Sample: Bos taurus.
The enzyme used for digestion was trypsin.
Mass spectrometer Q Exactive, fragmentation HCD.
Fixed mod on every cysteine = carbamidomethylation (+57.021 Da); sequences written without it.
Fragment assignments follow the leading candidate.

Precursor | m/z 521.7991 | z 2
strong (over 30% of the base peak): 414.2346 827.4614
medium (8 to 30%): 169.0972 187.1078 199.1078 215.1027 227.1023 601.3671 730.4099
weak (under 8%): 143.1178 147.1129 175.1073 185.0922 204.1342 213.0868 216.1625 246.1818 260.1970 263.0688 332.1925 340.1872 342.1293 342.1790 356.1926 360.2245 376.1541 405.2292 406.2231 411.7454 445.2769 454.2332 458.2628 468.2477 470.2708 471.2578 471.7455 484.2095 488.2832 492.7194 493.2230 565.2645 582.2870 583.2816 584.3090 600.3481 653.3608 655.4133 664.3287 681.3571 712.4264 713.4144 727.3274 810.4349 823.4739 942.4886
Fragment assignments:
y1+ +K	147.1129
y3+ +NA	332.1925
y4+ +I	445.2769
y6+ +PL	655.4133
y8-NH3+	823.4739
b2-H2O+	185.0922
a2+	175.1073
Leading candidate: TTQGPLINAK
Probability: 0.90
Molecular formula: C45H79N13O15
Error: +1.7 ppm
Cleavages seen: 4 of 9
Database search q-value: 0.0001
Source protein: Succinate-semialdehyde dehydrogenase (ALDH5A1, A0AAA9TXM1)
Residues: 369-378
Species: Bos taurus
Precursor neutral mass: 1041.584 Da
Stretches of unproven order: T1-G4, P5-L6, N8-A9